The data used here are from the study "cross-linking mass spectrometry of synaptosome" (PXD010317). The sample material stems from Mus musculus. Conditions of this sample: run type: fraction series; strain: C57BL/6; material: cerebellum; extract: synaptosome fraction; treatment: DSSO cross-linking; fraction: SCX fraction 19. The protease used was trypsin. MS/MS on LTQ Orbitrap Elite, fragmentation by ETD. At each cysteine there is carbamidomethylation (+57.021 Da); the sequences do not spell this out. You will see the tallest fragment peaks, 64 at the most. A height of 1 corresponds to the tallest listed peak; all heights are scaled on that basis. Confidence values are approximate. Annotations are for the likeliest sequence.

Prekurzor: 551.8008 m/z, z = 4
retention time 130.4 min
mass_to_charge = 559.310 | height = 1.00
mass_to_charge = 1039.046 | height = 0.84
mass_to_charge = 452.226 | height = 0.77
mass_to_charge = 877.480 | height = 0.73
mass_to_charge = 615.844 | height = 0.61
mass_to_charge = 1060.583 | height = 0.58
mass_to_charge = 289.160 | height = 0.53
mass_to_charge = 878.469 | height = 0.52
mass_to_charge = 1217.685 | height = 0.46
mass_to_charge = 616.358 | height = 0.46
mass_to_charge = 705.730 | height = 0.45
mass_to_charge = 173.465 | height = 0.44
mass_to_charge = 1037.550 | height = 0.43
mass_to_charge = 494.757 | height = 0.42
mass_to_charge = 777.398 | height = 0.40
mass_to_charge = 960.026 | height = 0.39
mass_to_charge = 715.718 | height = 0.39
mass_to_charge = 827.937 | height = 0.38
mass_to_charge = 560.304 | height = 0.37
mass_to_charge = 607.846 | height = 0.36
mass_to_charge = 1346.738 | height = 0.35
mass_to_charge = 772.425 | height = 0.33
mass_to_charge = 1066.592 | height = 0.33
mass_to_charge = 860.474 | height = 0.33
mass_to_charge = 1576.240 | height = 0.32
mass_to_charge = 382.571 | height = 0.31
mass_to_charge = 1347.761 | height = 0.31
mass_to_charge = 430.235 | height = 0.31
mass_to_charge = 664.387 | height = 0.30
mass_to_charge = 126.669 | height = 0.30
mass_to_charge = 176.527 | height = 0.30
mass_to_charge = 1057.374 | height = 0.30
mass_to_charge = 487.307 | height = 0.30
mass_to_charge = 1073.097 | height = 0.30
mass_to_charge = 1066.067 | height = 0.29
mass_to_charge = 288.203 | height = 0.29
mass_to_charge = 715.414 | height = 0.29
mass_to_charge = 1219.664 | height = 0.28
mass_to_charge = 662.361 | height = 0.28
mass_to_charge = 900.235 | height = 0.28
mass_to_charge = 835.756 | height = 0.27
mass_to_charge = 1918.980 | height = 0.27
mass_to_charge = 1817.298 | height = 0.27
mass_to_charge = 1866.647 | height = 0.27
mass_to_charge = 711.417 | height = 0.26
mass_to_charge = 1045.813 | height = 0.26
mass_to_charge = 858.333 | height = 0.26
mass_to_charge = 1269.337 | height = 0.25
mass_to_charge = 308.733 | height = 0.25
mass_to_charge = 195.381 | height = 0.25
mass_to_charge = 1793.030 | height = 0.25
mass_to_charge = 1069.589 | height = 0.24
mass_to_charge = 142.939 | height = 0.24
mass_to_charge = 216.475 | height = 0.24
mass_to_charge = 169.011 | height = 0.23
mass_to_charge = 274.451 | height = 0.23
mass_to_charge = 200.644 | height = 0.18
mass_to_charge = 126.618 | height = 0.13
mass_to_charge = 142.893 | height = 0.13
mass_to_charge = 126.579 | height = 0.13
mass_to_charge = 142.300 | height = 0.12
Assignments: z3++ (200.644), z2+H (288.203), c2 (289.160), z7++ (430.235), c3 (452.226), z8++ (494.757), z10++ (607.846), c5 (662.361), z11++ (664.387), z13++ (772.425), c6 (777.398), z7+H (860.474), z15++ (877.480), c10 (1217.685), c11 (1346.738), c16 (1918.980)
Peptide matches:
* DRYLPDTLLLEECGLLRK	99%
Matched intensity: 30%
Backbone bonds with an ion: 10 of 17
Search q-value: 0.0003
Species: Mus musculus
Observed mass: 2203.174 Da